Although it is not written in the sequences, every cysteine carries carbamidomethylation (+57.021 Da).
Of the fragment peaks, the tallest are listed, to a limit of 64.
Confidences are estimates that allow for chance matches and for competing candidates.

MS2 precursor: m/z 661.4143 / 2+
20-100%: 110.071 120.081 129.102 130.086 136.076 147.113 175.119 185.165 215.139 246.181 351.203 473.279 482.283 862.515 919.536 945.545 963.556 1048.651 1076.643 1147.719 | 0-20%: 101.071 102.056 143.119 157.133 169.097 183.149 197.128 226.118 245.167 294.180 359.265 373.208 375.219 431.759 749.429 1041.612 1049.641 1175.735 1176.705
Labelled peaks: 147.113 -> y1, 246.181 -> y2, 359.265 -> y3, 749.429 -> b6, 375.219 -> b6++, 862.515 -> b7, 431.759 -> b7++, 963.556 -> b8, 482.283 -> b8++, 1076.643 -> b9, 129.102 -> y1-H2O, 130.086 -> y1-NH3, 945.545 -> b8-H2O, 473.279 -> b8-H2O++, 1048.651 -> a9, 197.128 -> internal LT-H2O, 215.139 -> internal LT, 101.071 -> immonium Q, 102.056 -> immonium E
Candidate: [Delta:H(2)C(2)]-VQREPLLTLVK (confidence 0.60)
Measured neutral mass: 1320.814 Da

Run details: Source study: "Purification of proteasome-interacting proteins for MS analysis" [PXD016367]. The specimen is from Homo sapiens. Conditions of this sample: strain: HCT116; material: cells; genotype: PSMD6-EGFP-3xFLAG knock-in (homozygous); treatment: formaldehyde cross-linking 0.2%; extract: anti-FLAG pull-down, FLAG peptide elution. The proteins were cleaved with trypsin. Instrument and fragmentation method: Q Exactive, HCD.